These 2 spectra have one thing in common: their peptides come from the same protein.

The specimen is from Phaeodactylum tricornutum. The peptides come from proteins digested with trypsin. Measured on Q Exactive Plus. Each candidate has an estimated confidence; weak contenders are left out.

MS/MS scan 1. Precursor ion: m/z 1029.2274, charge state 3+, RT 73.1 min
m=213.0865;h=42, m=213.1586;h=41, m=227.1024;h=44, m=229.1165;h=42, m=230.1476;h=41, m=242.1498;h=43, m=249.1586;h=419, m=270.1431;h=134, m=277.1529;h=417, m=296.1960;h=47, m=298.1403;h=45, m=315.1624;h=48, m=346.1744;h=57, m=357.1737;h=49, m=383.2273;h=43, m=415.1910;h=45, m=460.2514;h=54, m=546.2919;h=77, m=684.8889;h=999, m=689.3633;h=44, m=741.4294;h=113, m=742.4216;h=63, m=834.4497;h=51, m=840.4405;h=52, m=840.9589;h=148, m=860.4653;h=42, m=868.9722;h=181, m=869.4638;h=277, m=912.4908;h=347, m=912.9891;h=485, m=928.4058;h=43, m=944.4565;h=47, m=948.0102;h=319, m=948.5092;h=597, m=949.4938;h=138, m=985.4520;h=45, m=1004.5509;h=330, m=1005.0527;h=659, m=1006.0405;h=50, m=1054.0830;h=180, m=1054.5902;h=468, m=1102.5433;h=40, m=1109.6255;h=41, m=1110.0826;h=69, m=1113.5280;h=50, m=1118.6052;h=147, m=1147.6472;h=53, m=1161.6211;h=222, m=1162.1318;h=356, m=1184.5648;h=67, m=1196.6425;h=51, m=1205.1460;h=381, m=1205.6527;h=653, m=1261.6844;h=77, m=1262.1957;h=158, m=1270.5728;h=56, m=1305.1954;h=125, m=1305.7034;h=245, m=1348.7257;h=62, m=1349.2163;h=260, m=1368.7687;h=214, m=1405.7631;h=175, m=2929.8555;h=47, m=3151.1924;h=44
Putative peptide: LYLSSLSSQVLASGPVDGFGPIRPLAPSTR
Assignment confidence: almost certain
Could also be: n/a
Fragment matches:
460.2514: y4
741.4294: y7
1368.7687: y13
684.8889: y13(2+)
868.9722: y17(2+)
912.4908: y18(2+)
948.0102: y19(2+)
1004.5509: y20(2+)
1054.0830: y21(2+)
1161.6211: y23(2+)
1205.1460: y24(2+)
1261.6844: y25(2+)
1305.1954: y26(2+)
1348.7257: y27(2+)
277.1529: b2
1405.7631: b28(2+)
346.1744: y3-NH3
1147.6472: y11-NH3
860.4653: y17-NH3(2+)
1196.6425: y24-NH3(2+)
546.2919: b5-H2O
249.1586: a2
213.1586: internal VL
357.1737: internal APST
912.9891: y18(2+) isotope
948.5092: y19(2+) isotope
1005.0527: y20(2+) isotope
1162.1318: y23(2+) isotope
1205.6527: y24(2+) isotope
1262.1957: y25(2+) isotope
1305.7034: y26(2+) isotope

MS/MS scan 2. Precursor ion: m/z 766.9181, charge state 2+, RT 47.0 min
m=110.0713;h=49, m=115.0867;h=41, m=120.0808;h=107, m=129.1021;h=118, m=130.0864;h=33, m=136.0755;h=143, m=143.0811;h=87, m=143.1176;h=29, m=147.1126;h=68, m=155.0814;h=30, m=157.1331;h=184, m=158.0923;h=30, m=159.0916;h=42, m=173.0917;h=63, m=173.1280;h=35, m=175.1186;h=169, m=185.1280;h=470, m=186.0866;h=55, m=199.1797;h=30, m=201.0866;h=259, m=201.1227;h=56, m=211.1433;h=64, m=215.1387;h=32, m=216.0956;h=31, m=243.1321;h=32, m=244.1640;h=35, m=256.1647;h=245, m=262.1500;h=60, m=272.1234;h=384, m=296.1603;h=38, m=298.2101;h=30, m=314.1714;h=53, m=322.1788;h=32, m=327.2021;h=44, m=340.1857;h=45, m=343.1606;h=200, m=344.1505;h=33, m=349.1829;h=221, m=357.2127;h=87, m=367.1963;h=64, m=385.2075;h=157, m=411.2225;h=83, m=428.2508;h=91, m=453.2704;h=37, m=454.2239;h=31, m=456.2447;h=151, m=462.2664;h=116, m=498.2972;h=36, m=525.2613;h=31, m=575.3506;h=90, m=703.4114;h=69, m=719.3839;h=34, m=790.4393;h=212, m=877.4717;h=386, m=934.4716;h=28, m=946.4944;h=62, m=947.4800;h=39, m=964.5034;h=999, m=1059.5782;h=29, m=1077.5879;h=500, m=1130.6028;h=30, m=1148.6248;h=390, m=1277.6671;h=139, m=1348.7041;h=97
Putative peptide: LAAEALSSSQLLSSR
Assignment confidence: almost certain
Could also be: n/a
Fragment matches:
175.1186: y1
262.1500: y2
349.1829: y3
462.2664: y4
575.3506: y5
703.4114: y6
790.4393: y7
877.4717: y8
964.5034: y9
1077.5879: y10
1148.6248: y11
1277.6671: y12
1348.7041: y13
185.1280: b2
256.1647: b3
385.2075: b4
456.2447: b5
158.0923: y1-NH3
946.4944: y9-H2O
947.4800: y9-NH3
1059.5782: y10-H2O
367.1963: b4-H2O
157.1331: a2
357.2127: a4
428.2508: a5
115.0867: internal AA-CO
143.0811: internal AA
173.0917: internal AE-CO
173.1280: internal LS-CO
201.0866: internal AE
201.1227: internal LS
216.0956: internal SQ
272.1234: internal AAE
296.1603: internal EAL-H2O
314.1714: internal EAL
343.1606: internal AAEA

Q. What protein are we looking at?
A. Nuclear pore complex protein Nup155 (PHATRDRAFT_35311, B7FY57).